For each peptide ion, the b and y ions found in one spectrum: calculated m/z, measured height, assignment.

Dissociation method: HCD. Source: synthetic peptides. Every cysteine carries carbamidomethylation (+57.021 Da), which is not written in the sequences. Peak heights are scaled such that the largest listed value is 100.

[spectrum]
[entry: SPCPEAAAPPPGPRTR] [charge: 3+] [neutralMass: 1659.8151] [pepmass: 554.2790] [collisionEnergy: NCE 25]
mz         I(rel)     label
--------------------------------
185.092    4.0        b2+
345.123    11.0       b3+
439.254    10.0       y8++
474.772    6.0        y9++
510.291    10.0       y10++
545.809    7.0        y11++
610.331    5.0        y12++
658.857    100.0      y13++
713.292    1.0        b7+
738.872    19.0       y14++
784.329    2.0        b8+

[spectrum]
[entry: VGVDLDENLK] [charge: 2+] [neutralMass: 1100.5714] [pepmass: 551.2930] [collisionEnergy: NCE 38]
mz         I(rel)     label
--------------------------------
147.113    22.0       y1+
157.097    85.0       b2+
256.166    10.0       b3+
260.197    27.0       y2+
371.193    14.0       b4+
374.240    53.0       y3+
503.282    54.0       y4+
618.309    60.0       y5+
731.393    58.0       y6+
846.420    100.0      y7+
945.489    15.0       y8+
1002.510   60.0       y9+

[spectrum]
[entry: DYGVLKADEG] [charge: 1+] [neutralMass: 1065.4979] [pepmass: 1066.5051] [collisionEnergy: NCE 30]
mz         I(rel)     label
--------------------------------
279.098    19.0       b2+
336.119    100.0      b3+
435.187    87.0       b4+
519.241    68.0       y5+
548.271    27.0       b5+
632.325    33.0       y6+
747.404    45.0       b7+
788.415    6.0        y8+
862.430    20.0       b8+
951.478    8.0        y9+
991.473    13.0       b9+

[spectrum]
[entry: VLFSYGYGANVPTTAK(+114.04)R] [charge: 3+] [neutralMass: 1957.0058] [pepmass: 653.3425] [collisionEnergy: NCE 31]
mz         I(rel)     label
--------------------------------
175.119    3.0        y1+
213.160    16.0       b2+
360.228    2.0        b3+
394.225    24.0       y6++
417.257    2.0        y2+
443.759    1.0        y7++
447.260    1.0        b4+
488.294    3.0        y3+
589.342    8.0        y4+
667.345    1.0        b6+
674.852    1.0        y12++
690.389    11.0       y5+
756.384    3.0        y13++
787.442    100.0      y6+
799.900    1.0        y14++
830.408    1.0        b7+
873.434    3.0        y15++
886.510    6.0        y7+
958.467    2.0        b9+
1000.553   6.0        y8+
1071.591   3.0        y9+
1072.510   4.0        b10+
1128.612   6.0        y10+
1171.578   1.0        b11+
1348.697   1.0        y12+

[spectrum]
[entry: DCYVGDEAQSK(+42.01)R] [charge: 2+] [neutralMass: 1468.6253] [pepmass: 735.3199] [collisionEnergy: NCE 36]
mz         I(rel)     label
--------------------------------
175.119    12.0       y1+
276.065    72.0       b2+
345.224    3.0        y2+
432.257    10.0       y3+
439.128    15.0       b3+
560.315    8.0        y4+
631.352    22.0       y5+
760.395    31.0       y6+
875.422    13.0       y7+
932.443    100.0      y8+
1031.512   41.0       y9+
1194.575   19.0       y10+

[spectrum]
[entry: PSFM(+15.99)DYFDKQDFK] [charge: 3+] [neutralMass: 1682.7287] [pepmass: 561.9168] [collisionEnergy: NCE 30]
mz         I(rel)     label
--------------------------------
147.113    29.0       y1+
185.092    19.0       b2+
294.181    100.0      y2+
332.160    5.0        b3+
333.184    4.0        y5++
390.698    4.0        y6++
409.208    6.0        y3+
464.232    6.0        y7++
479.196    7.0        b4+
537.267    10.0       y4+
545.764    22.0       y8++
594.223    32.0       b5+
603.277    3.0        y9++
638.271    2.0        b10++
665.362    16.0       y5+
676.795    15.0       y10++
695.785    53.0       b11++
750.329    21.0       y11++
757.286    10.0       b6+
780.389    26.0       y6+
793.845    55.0       y12++
904.355    4.0        b7+
927.457    17.0       y7+
1019.382   10.0       b8+
1090.520   6.0        y8+
1205.547   8.0        y9+

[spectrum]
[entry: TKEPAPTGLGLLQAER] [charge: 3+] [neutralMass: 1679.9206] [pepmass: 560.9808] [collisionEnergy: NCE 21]
mz         I(rel)     label
--------------------------------
175.119    7.0        y1+
230.150    10.0       b2+
252.132    6.0        y4++
304.162    12.0       y2+
308.674    26.0       y5++
312.671    4.0        b6++
359.193    8.0        b3+
363.195    6.0        b7++
365.216    12.0       y6++
375.199    35.0       y3+
391.706    14.0       b8++
393.727    18.0       y7++
448.248    41.0       b9++
450.269    8.0        y8++
476.759    27.0       b10++
478.780    7.0        y9++
503.257    93.0       y4+
527.282    18.0       b5+
533.301    55.0       b11++
577.830    27.0       y11++
589.843    44.0       b12++
613.349    2.0        y12++
616.341    100.0      y5+
653.872    18.0       b13++
661.875    10.0       y13++
689.390    8.0        b14++
725.383    7.0        b7+
726.396    10.0       y14++
729.425    23.0       y6+
753.912    6.0        b15++
782.404    30.0       b8+
786.447    87.0       y7+
895.488    17.0       b9+
899.531    4.0        y8+
952.510    22.0       b10+
956.552    10.0       y9+
1057.600   3.0        y10+
1065.594   18.0       b11+
1178.678   2.0        b12+

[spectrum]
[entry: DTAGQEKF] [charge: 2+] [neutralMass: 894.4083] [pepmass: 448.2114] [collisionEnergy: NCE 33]
mz         I(rel)     label
--------------------------------
166.086    46.9       y1+
217.082    54.1       b2+
294.181    66.3       y2+
345.140    5.1        b4+
423.224    25.5       y3+
551.282    5.1        y4+
608.304    83.7       y5+
679.341    100.0      y6+

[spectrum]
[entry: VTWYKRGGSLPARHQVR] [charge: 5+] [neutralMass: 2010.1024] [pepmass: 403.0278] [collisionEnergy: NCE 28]
mz         I(rel)     label
--------------------------------
175.119    10.0       y1+
201.123    8.0        b2+
274.187    1.0        y2+
288.503    17.0       y7+++
348.207    1.0        y5++
374.216    2.0        y10+++
383.725    14.0       y6++
402.246    2.0        y3+
432.252    65.0       y7++
445.257    5.0        y12+++
446.245    2.0        b7++
474.756    8.0        b8++
487.955    20.0       y13+++
518.272    13.0       b9++
537.295    4.0        b14+++
539.305    3.0        y4+
542.310    100.0      y14+++
560.820    3.0        y10++
574.814    1.0        b10++
589.331    3.0        y11++
604.336    14.0       y15+++

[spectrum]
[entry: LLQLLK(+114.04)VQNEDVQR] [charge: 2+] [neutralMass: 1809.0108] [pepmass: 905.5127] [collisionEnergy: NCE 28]
mz         I(rel)     label
--------------------------------
175.119    13.0       y1+
227.175    11.0       b2+
303.178    13.0       y2+
355.234    67.0       b3+
402.246    14.0       y3+
468.318    44.0       b4+
517.273    11.0       y4+
581.402    30.0       b5+
615.315    9.0        y9++
646.315    14.0       y5+
671.857    13.0       y10++
728.399    11.0       y11++
760.358    39.0       y6+
792.429    16.0       y12++
823.540    30.0       b6+
848.971    24.0       y13++
888.417    85.0       y7+
922.608    23.0       b7+
987.485    100.0      y8+
1050.667   8.0        b8+
1229.623   96.0       y9+
1293.753   6.0        b10+
1342.707   54.0       y10+
1455.791   31.0       y11+
1583.850   7.0        y12+

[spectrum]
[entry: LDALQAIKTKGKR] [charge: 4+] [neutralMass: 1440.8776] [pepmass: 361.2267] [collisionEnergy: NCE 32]
mz         I(rel)     label
--------------------------------
175.119    60.0       y1+
197.131    3.1        y5+++
229.118    18.5       b2+
300.155    18.5       b3+
303.214    3.1        y2+
343.889    3.1        y9+++
359.240    40.0       y6++
360.235    30.8       y3+
381.584    12.3       y10+++
405.263    4.6        y11+++
413.239    1.5        b4+
415.782    27.7       y7++
443.605    4.6        y12+++
451.301    100.0      y8++
477.785    1.5        b9++
488.330    27.7       y4+
515.330    73.8       y9++
571.872    58.4       y10++
589.378    69.2       y5+
607.391    6.2        y11++
717.473    47.7       y6+
830.557    18.5       y7+
901.594    13.8       y8+

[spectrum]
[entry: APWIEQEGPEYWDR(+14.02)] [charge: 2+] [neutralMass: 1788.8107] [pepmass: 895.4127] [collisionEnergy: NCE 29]
mz         I(rel)     label
--------------------------------
169.097    26.0       b2+
189.135    19.0       y1+
304.162    10.0       y2+
355.176    74.0       b3+
468.261    27.0       b4+
490.241    16.0       y3+
597.303    22.0       b5+
653.304    13.0       y4+
725.362    17.0       b6+
811.368    9.0        y12++
854.404    22.0       b7+
859.894    35.0       y13++
879.400    43.0       y6+
911.426    7.0        b8+
936.421    100.0      y7+
1065.464   57.0       y8+
1193.522   53.0       y9+
1322.565   88.0       y10+
1435.649   41.0       y11+
1621.728   14.0       y12+

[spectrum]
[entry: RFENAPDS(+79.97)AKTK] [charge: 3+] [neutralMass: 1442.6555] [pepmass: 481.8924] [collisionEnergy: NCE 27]
mz         I(rel)     label
--------------------------------
147.113    4.0        y1+
224.150    2.0        y4++
248.160    4.0        y2+
274.135    6.0        b4++
304.177    4.0        b2+
309.653    6.0        b5++
376.255    2.0        y3+
413.689    47.0       y7++
433.219    18.0       b3+
447.293    3.0        y4+
547.262    100.0      b4+
614.291    5.0        y5+
618.299    67.0       b5+
826.371    35.0       y7+
830.379    3.0        b7+